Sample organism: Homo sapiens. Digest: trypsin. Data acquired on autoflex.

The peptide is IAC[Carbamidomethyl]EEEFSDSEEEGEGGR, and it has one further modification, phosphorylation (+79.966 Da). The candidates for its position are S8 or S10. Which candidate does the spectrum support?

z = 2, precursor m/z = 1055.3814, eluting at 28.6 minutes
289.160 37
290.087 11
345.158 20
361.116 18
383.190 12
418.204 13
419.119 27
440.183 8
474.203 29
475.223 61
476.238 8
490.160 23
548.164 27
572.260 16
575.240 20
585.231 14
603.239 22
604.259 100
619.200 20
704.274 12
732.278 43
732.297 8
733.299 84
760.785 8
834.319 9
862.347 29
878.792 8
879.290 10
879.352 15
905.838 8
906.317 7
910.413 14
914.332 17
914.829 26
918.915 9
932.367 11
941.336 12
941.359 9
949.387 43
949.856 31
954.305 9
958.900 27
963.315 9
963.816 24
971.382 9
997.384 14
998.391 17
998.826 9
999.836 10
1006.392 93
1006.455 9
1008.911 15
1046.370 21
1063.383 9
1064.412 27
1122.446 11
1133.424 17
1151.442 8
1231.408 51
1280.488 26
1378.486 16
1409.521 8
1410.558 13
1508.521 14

Modification at S8 explains y9 at 949.387 and y10 at 1064.412; modification at S10 does not. IAC[Carbamidomethyl]EEEFS[Phospho]DSEEEGEGGR, with S8 as the site.

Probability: 99%
Ion assignments: 289.160 [y3] | 345.158 [b3] | 361.116 [internal AC[Carbamidomethyl]E] | 418.204 [y4] | 419.119 [internal C[Carbamidomethyl]EE] | 474.203 [b4] | 475.223 [y5] | 490.160 [internal AC[Carbamidomethyl]EE] | 548.164 [internal C[Carbamidomethyl]EEE] | 585.231 [b5-H2O] | 603.239 [b5] | 604.259 [y6] | 732.278 [b6] | 733.299 [y7] | 834.319 [y15-H3PO4(2+)] | 862.347 [y8] | 879.352 [b7] | 914.332 [y16-H3PO4(2+)] | 914.829 [y16-H3PO4(2+)+i] | 932.367 [y9-NH3] | 949.387 [y9] | 949.856 [y17-H3PO4(2+)] | 954.305 [y16-H2O(2+)] | 963.315 [y16(2+)] | 998.826 [y17(2+)] | 1006.392 [prec-H3PO4(2+)] | 1046.370 [b8] | 1063.383 [b9-H3PO4] | 1064.412 [y10] | 1133.424 [y11-H3PO4] | 1231.408 [y11] | 1280.488 [y12-H3PO4] | 1378.486 [y12] | 1409.521 [y13-H3PO4]